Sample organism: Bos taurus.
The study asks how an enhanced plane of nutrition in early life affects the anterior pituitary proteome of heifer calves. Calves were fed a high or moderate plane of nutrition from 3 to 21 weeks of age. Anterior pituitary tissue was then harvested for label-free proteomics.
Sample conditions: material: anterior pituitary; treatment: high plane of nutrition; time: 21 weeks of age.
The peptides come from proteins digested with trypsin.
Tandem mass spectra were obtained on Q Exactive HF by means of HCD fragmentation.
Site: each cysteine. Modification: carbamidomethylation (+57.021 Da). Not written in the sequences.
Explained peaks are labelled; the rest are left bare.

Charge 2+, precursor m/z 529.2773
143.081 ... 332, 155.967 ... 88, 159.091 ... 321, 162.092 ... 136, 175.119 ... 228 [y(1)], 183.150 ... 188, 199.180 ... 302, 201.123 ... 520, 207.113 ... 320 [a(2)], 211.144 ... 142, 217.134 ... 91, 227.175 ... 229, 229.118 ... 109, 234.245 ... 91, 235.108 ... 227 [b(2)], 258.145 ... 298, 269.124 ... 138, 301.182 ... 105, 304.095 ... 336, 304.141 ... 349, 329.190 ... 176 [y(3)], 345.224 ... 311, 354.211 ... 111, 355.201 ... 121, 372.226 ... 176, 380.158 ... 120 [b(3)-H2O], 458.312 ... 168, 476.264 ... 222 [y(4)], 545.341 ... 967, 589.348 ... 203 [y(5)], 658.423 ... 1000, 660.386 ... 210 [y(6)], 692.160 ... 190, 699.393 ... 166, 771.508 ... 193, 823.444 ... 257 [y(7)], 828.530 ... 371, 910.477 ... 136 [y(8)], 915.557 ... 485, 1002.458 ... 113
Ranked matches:
1) FSYAIFGPR | 99%
Mods: none; Monoisotopic mass: 1056.5393 Da; Error: +0.7 ppm; Intensity explained: 20%; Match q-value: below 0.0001; Precursor neutral mass: 1056.540 Da